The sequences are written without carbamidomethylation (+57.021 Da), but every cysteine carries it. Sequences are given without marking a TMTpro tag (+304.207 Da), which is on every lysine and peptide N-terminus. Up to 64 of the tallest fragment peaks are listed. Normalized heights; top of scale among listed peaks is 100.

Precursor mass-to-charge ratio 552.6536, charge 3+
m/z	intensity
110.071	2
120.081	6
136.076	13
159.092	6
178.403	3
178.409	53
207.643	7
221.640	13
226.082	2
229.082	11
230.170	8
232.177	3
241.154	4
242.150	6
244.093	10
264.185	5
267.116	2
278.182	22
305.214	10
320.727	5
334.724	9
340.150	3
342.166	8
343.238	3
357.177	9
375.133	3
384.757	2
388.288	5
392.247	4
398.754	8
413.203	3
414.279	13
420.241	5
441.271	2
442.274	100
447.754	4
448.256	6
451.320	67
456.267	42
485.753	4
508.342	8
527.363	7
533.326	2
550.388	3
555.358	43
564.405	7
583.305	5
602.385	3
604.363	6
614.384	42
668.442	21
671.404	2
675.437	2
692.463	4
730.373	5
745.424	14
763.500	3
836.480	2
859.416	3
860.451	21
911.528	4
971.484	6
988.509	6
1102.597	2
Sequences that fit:
* HILQDMYK	confident
Modifications: only the fixed ones
Molecular formula: C63[13C]14H124N14[15N]4O19S
Monoisotopic mass: 1654.9362 Da
Precursor mass error: +1.7 ppm
Bonds covered: 7 of 7
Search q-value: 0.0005
Source protein: THUMP domain-containing protein 1 (THUMPD1, Q9NXG2)
Position in protein: 143-150
Protein's organism: Homo sapiens
Residues whose order the peaks leave open: none
Interpreted peaks:
y1	451.32
y2	614.38
y3	745.42
y4	860.45
y5	988.51
b1	442.27
b1²⁺	221.64
b2	555.36
b2²⁺	278.18
b3	668.44
b3²⁺	334.72
b4²⁺	398.75
b5	911.53
b5²⁺	456.27
y5-NH3	971.48
y5-H2O²⁺	485.75
b5-NH3²⁺	447.75
a1	414.28
a2	527.36
LQ internal	242.15
QD internal	244.09
LQD internal	357.18
QDM internal	375.13
imm(H)	110.07
imm(Y)	136.08
cleaved tag	305.21

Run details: This one is from Homo sapiens. Sample details: strain: HCT116; material: cell lysate; extract: soluble fraction after 48-58 °C heat gradient; multiplexed treatments: water control, O-acetyl-ADP-ribose, ADP-ribose, nicotinamide, NAD, AMP (1 mM each). Proteins were cut into peptides with trypsin. Instrument used: Orbitrap Fusion Lumos. Fragmentation used: HCD.